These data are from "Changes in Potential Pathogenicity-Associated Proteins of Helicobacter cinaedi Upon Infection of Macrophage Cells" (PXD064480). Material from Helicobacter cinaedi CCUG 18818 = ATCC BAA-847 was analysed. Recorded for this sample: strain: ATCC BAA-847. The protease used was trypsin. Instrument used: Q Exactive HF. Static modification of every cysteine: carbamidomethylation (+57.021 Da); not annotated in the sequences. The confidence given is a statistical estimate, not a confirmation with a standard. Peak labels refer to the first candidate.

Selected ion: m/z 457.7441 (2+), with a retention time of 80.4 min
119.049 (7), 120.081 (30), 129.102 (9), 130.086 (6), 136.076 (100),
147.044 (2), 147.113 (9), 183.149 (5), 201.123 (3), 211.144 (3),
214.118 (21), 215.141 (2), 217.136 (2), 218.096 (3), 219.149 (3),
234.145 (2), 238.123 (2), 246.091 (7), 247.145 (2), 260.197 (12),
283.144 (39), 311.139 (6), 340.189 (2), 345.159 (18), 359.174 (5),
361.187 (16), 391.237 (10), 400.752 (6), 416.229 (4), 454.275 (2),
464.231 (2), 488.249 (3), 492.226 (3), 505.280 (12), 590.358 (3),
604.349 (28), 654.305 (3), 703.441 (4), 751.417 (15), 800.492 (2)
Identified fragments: 136.076 [immonium Y] | 283.144 [a2] | 120.081 [immonium F] | 604.349 [y5] | 214.118 [int. VN] | 345.159 [int. VNM] | 361.187 [int. FVN] | 751.417 [y6] | 505.280 [y4] | 260.197 [y2] | 391.237 [y3] | 129.102 [y1-H2O] | 147.113 [y1] | 246.091 [int. NM] | 311.139 [b2] | 130.086 [y1-NH3] | 359.174 [int. NML] | 219.149 [int. FV-CO] | 492.226 [int. FVNM] | 488.249 [y4-NH3] | 218.096 [int. NM-CO] | 247.145 [int. FV]
Assignment: YFVNMLK [99%]
PTMs: none
Molecular formula: C44H67N9O10S
Calculated monoisotopic mass: 913.4732 Da
Mass error: +0.5 ppm
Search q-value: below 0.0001
Neutral mass: 913.474 Da